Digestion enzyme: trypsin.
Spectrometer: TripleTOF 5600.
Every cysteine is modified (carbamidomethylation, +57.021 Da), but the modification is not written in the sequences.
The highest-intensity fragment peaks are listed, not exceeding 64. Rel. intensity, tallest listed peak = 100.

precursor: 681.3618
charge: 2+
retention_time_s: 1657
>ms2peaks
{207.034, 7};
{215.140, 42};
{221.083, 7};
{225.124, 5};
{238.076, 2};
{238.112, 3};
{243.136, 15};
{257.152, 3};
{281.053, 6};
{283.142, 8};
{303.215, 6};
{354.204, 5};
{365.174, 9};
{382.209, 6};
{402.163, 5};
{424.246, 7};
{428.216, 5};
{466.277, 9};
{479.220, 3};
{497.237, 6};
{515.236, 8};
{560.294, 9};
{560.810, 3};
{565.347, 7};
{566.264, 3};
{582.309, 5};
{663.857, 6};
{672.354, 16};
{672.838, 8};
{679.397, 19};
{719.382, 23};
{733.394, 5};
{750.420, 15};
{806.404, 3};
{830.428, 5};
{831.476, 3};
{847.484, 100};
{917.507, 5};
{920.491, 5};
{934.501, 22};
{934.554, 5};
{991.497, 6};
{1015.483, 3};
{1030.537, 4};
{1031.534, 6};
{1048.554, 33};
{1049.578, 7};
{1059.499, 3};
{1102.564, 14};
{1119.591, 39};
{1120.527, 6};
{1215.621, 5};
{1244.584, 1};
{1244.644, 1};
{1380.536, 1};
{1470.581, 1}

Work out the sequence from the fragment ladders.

The neutral mass calculated from the precursor m/z 681.3618 and charge 2+ is 1360.709 Da.

y ions: C-terminus first, starting mass water plus a proton (19.018):
y2 303.215: +284.197 = a gap that fits K + R (order open)
y3 466.277: +163.062 = Y
y4 565.347: +99.070 = V
y5 679.397: +114.050 = N
y6 750.420: +71.023 = A
y7 847.484: +97.064 = P
y8 934.501: +87.017 = S
y9 1048.554: +114.053 = N
y10 1119.591: +71.037 = A
Interval from the last y ion to the full peptide (MH+): 242.13 = a gap that fits E + L/I, or K + N (order open)

b ladder (N-terminus first), start = proton (1.007):
b2 243.136: +242.129 = a gap that fits E + L/I, or K + N (order open)
b4 428.216: +185.080 = a gap that fits A + N, or G + Q (order open)
b5 515.236: +87.020 = S
b ion 1059.499: +544.263 = a gap of unknown composition
(MH+ - H2O) less the final b ion: 284.21 = a gap that fits K + R (order open)

From these steps alone: {242.129}ANSPANVY{284.197}.

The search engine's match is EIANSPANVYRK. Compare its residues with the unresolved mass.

242.129 = EI (calculated 242.127)
284.197 = RK (calculated 284.196)
Its calculated mass is 1360.710 Da, and the precursor gives 1360.709.

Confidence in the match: very strong
Fragment assignments:
mz,ion
215.140,a2
225.124,b2-H2O
243.136,b2
283.142,int. PAN
303.215,y2
382.209,int. PANV
424.246,y7++
428.216,b4
466.277,y3
497.237,b5-H2O
515.236,b5
560.294,y10++
565.347,y4
672.354,precursor-H2O++
672.838,precursor-NH3++
679.397,y5
733.394,y6-NH3
750.420,y6
847.484,y7
934.501,y8
1030.537,y9-H2O
1031.534,y9-NH3
1048.554,y9
1059.499,b10
1102.564,y10-NH3
1119.591,y10
1215.621,b11